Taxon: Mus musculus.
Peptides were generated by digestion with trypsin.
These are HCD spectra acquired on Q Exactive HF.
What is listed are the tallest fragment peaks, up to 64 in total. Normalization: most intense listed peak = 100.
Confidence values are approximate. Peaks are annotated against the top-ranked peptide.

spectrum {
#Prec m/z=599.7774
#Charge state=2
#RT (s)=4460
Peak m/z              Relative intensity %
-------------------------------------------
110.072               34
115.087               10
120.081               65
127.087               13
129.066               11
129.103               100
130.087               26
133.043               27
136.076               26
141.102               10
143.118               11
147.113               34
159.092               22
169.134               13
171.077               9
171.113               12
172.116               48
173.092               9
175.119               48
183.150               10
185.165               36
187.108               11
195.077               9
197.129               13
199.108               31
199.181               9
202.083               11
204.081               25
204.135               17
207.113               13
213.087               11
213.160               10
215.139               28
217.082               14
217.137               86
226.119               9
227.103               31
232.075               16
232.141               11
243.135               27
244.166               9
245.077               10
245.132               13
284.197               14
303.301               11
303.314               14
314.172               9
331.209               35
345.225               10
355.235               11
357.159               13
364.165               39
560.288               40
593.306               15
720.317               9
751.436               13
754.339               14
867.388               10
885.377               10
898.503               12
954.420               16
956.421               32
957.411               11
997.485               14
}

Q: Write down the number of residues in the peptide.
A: Peptide length = 10 residues.

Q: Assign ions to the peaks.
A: 120.081 is imm. F; 129.103 is y1-H2O; 130.087 is y1-NH3; 133.043 is imm. C(cam); 147.113 is y1; 187.108 is y2-NH3; 204.135 is y2; 217.137 is a2; 245.132 is b2; 357.159 is int C[Carbamidomethyl]PV; 364.165 is y3; 560.288 is y5; 720.317 is y6; 867.388 is y7; 954.420 is y8

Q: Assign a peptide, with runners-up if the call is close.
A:
  MISFC[Carbamidomethyl]PVC[Carbamidomethyl]GK [near certain]